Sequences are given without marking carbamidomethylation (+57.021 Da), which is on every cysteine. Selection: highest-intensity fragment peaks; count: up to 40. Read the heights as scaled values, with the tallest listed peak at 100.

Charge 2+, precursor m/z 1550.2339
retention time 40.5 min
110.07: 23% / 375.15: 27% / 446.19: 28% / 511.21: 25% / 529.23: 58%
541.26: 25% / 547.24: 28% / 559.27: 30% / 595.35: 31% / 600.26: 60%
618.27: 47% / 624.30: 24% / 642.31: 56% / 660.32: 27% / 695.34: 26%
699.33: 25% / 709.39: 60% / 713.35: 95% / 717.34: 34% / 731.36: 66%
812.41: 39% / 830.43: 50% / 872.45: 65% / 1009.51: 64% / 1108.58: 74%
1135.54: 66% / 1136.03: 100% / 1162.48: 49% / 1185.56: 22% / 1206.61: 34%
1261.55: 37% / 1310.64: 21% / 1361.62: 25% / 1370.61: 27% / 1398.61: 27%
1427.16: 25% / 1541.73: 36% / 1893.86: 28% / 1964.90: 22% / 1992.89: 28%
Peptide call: IASSEATAVPAHAGESYFSDVHYNSFITK
Conf.: probable
Mods: none; Formula: C139H203N35O46; Calculated monoisotopic mass: 3098.4621 Da; Bonds covered: 12 of 28; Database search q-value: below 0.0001; Source protein: Porin (CTM59_04735, A0A2M8TNA0); Protein positions: 281-309; Neutral mass: 3098.453 Da
Explained peaks: [(713.35, "b8-H2O"), (1108.58, "y9"), (731.36, "b8"), (872.45, "y7"), (1009.51, "y8"), (709.39, "y6"), (642.31, "b7-H2O"), (830.43, "b9"), (812.41, "b9-H2O"), (1541.73, "precursor-NH3++"), (1206.61, "b13"), (595.35, "y5"), (559.27, "b6"), (1893.86, "y16"), (375.15, "int ASSE"), (660.32, "b7"), (1361.62, "b26-NH3++"), (541.26, "b6-H2O"), (110.07, "H immonium"), (1964.90, "y17"), (1310.64, "y11")]

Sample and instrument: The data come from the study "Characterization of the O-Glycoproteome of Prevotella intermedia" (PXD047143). Species: Prevotella intermedia ATCC 25611 = DSM 20706. Recorded for this sample: strain: ATCC 25611. The proteins had been digested by trypsin. Spectra were acquired on Orbitrap Fusion Lumos.